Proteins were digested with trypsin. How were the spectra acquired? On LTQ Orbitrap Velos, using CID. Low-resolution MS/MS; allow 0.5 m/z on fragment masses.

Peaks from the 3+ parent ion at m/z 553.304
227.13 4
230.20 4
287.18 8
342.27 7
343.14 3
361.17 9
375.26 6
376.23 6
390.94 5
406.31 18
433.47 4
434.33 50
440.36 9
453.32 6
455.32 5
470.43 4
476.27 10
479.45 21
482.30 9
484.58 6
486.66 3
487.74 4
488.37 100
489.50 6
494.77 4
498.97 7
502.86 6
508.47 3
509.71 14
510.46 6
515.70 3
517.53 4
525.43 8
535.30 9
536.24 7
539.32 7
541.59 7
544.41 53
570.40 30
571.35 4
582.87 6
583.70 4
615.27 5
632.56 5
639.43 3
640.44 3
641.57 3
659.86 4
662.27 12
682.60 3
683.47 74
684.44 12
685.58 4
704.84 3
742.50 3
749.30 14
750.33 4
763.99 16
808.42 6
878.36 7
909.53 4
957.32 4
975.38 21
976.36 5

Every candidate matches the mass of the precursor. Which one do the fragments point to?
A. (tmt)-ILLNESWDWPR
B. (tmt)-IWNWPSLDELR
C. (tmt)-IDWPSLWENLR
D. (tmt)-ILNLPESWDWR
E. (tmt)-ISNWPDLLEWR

Answer: D, (tmt)-ILNLPESWDWR. b and y ions that find a matching peak: 5 for A, 2 for B, 1 for C, 13 for D and 4 for E.

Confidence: 99%
Matched peaks: y(2) at 361.17, y(3) at 476.27, y(4) at 662.27, y(5) at 749.30, y(5)++ at 375.26, y(6) at 878.36, y(7) at 975.38, y(7)++ at 488.37, y(8)++ at 544.41, b(3) at 570.40, b(4) at 683.47, b(6) at 909.53, b(6)++ at 455.32, b(3) iso1 at 571.35, b(4) iso1 at 684.44, y(5) iso1 at 750.33, y(7) iso1 at 976.36